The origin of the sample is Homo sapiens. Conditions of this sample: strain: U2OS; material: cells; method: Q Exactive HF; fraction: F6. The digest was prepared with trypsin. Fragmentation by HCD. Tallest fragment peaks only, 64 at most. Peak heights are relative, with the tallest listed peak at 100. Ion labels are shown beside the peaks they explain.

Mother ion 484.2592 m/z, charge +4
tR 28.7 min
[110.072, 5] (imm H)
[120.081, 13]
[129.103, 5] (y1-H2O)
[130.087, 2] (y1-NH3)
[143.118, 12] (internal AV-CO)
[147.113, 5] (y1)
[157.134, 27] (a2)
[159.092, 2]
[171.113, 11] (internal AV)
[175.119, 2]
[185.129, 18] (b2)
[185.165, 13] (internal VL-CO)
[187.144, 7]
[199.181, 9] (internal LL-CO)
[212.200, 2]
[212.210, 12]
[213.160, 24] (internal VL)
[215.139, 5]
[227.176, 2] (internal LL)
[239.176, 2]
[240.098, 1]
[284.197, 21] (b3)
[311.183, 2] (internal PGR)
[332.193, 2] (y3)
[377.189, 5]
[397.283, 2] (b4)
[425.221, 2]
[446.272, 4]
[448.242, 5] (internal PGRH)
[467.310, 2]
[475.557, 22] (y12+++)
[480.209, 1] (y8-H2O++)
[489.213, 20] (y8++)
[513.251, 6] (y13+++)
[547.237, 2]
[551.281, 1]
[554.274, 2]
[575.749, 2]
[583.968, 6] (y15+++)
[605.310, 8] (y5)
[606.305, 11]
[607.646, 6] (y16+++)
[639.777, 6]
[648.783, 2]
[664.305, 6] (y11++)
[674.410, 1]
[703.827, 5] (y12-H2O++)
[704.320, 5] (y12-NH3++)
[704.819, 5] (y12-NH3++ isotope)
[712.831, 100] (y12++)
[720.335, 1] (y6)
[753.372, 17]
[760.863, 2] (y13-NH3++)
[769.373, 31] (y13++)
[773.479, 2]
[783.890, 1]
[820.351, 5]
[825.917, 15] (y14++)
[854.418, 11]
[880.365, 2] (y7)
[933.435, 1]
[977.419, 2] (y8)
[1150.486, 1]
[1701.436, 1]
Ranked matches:
1. LAVLLPGRHPC[+57.0215]DC[+57.0215]LGQK, probability 99%
PTMs: carbamidomethylation on C11 and carbamidomethylation on C13; Chemical formula: C83H140N26O23S2; Monoisotopic mass: 1933.0026 Da; Error: +2.6 ppm; Share of listed intensity explained: 76%; Bonds covered: 12 of 16; Protein match: Activating signal cointegrator 1 (TRIP4, Q15650); Position in protein: 161-177; Precursor neutral mass: 1933.008 Da